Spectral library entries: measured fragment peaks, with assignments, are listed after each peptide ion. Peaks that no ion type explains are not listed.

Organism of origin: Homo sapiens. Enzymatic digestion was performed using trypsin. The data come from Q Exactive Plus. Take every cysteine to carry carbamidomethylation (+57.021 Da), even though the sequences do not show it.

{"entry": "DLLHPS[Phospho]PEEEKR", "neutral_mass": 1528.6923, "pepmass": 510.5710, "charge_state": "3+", "mz": [143.597, 175.119, 201.123, 207.626, 223.155, 229.118, 235.118, 251.150, 265.058, 272.148, 303.214, 394.200, 396.839, 432.256, 451.267, 477.236, 477.910, 479.262, 545.766, 561.298, 594.756, 602.309, 645.331, 672.330, 690.340, 787.395, 856.416, 953.467, 1051.449], "intensity": [4, 25, 100, 7, 11, 21, 20, 39, 5, 8, 23, 16, 4, 12, 5, 22, 6, 13, 33, 26, 7, 5, 10, 6, 13, 20, 10, 57, 6], "annotation": ["y_2-NH3++", "y_1", "a_2", "y_3-H2O++", "internal-LH-CO", "b_2", "internal-HP", "internal-LH", "internal-PS[Phospho]", "y_4-H2O++", "y_2", "y_6++", "y_9+++", "y_3", "a_4", "y_8-H3PO4++", "parent-H3PO4+++", "b_4", "y_9-H3PO4++", "y_4", "y_9++", "y_10-H3PO4++", "b_6-H3PO4", "y_5-H2O", "y_5", "y_6", "y_7-H3PO4", "y_8-H3PO4", "y_8"]}
Match confidence: confident, 99%